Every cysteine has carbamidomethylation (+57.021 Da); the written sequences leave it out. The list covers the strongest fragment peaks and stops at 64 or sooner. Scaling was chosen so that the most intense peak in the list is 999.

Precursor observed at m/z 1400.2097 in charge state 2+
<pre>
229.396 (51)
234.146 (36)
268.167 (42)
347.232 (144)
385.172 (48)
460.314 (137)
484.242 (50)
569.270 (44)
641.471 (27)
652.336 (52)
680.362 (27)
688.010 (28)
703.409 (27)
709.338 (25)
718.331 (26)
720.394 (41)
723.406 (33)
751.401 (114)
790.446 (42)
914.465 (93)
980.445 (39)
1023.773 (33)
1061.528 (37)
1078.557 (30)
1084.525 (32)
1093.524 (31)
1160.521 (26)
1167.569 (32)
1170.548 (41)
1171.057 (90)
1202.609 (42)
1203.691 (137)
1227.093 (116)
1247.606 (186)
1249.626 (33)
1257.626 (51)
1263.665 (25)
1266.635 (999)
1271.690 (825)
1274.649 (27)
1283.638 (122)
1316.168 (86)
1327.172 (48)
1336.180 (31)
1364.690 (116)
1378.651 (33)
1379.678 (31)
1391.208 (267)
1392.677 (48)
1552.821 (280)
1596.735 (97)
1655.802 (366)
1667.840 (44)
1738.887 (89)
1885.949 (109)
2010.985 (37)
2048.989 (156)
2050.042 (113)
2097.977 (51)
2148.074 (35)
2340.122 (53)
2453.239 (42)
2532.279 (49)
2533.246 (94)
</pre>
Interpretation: APVPTGEVYFADSFDRGSLSGWILSK, near certain
Mods: none
Molecular formula: C129H191N31O39
Calculated mass: 2798.3915 Da
Matched intensity: 65%
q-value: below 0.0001
Species: Mus musculus
Observed mass: 2798.405 Da
Fragment matches:
234.146 → y2
268.167 → b3
347.232 → y3
385.172 → int. PTGE
460.314 → y4
484.242 → int. PTGEV
652.336 → b7
703.409 → y6
723.406 → a8
751.401 → b8
790.446 → y7
914.465 → b9
1061.528 → b10
1167.569 → y21^2
1170.548 → b22^2
1171.057 → b22^2 13C
1203.691 → y11
1227.093 → b23^2
1247.606 → b12
1257.626 → y23-H2O^2
1266.635 → y23^2
1274.649 → b24-H2O^2
1283.638 → b24^2
1316.168 → y24^2
1327.172 → b25^2
1364.690 → y25^2
1391.208 → precursor-H2O^2
1552.821 → y14
1596.735 → b15
1667.840 → y15
1738.887 → y16
1885.949 → y17
2048.989 → y18
2148.074 → y19
2340.122 → b22
2532.279 → y23

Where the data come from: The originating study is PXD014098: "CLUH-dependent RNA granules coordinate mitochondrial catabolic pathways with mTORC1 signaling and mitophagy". Organism(s): Mus musculus. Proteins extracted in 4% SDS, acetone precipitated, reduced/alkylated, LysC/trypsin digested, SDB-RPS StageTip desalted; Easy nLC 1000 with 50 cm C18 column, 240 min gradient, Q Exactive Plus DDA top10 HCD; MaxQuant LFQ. Proteolytic enzyme: trypsin. Fragmentation method: HCD.